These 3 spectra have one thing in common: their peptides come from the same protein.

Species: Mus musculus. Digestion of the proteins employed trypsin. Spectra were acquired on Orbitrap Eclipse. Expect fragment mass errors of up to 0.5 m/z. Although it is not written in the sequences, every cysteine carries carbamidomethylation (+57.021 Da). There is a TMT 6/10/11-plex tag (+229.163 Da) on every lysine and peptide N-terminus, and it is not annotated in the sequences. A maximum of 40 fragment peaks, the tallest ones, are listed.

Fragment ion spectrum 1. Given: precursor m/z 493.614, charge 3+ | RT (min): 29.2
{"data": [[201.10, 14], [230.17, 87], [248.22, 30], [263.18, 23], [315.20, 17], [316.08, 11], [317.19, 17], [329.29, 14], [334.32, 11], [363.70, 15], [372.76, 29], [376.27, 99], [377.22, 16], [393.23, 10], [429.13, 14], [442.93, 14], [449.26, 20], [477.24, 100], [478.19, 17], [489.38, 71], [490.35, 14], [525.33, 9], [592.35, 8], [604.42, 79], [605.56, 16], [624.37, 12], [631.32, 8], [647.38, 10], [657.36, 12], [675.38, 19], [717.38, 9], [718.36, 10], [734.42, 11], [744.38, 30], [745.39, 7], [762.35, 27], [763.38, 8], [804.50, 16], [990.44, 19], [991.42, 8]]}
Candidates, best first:
  SCPTSLDIK | 99%
Fragment ions:
b2 477.24
y1 376.27
y3 604.42
y2 489.38
b5-H2O 744.38
b5-H2O++ 372.76
b5 762.35
a2 449.26
b7 990.44
b4 675.38
b2 isotope 478.19
b1 317.19
y1 isotope 377.22
y5 804.50
y3 isotope 605.56
b4-H2O++ 329.29
y2 isotope 490.35
b4-H2O 657.36
y4 717.38
b5 isotope 763.38
b7 isotope 991.42
b5-H2O isotope 745.39

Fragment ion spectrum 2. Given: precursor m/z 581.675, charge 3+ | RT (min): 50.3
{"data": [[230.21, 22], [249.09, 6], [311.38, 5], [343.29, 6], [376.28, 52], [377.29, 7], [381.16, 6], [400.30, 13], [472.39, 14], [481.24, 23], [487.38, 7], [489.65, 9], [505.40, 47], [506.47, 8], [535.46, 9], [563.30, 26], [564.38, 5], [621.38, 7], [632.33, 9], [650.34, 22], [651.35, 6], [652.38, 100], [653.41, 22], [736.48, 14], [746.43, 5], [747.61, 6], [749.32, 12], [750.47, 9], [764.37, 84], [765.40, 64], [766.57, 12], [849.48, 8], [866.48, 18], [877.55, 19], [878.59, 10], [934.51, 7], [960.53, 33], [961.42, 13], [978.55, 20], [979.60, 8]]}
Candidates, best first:
  LGYSNITIFEK | 99%
Fragment ions:
y3 652.38
b5 764.37
y1 376.28
y2 505.40
b7-H2O 960.53
b3 563.30
y3 isotope 653.41
b4 650.34
b7 978.55
b6 877.55
y5 866.48
b2 400.30
b7-H2O isotope 961.42
b6 isotope 878.59
b4-H2O 632.33
y5-NH3 or a6 849.48
y2 isotope 506.47
y2-H2O 487.38
y1 isotope 377.29
b4 isotope 651.35
b1 343.29
b3 isotope 564.38
b5-H2O 746.43

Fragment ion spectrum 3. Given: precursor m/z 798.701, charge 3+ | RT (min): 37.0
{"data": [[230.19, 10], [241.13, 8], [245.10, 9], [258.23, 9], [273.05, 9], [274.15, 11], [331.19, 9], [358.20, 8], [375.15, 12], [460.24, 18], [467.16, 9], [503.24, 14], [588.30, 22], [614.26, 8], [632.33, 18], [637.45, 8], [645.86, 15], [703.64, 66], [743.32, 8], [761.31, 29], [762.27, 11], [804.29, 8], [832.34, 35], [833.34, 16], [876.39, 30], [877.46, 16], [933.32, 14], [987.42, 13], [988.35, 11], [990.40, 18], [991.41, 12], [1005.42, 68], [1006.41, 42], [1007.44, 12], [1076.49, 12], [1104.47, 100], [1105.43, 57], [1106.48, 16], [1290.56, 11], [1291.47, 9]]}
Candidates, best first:
  TEQDETGNWVEDEEQTVR | 99%
Fragment ions:
y9 or b8 1104.47
y8 1005.42
y8 isotope 1006.41
b5 832.34
y7 876.39
y6 761.31
b3 588.30
b2 460.24
y5 632.33
b7 990.40
b5 isotope 833.34
y7 isotope 877.46
y10++ or b9++ 645.86
b6 933.32
y4 503.24
y8-H2O 987.42
a8 1076.49
b7 isotope 991.41
y3 375.15
y10 or b9 1290.56
y6 isotope 762.27
y2 274.15
b1 331.19
b6++ 467.16
y6-H2O 743.32
y3-NH3 358.20
y5-H2O 614.26
a5 804.29

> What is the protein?
Dihydropyrimidine dehydrogenase [NADP(+)] (Dpyd, Q8CHR6).

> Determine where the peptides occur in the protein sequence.
SCPTSLDIK (90-98), LGYSNITIFEK (209-219), TEQDETGNWVEDEEQTVR (411-428).

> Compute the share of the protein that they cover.
In residues: 38 of 1025, or 4%.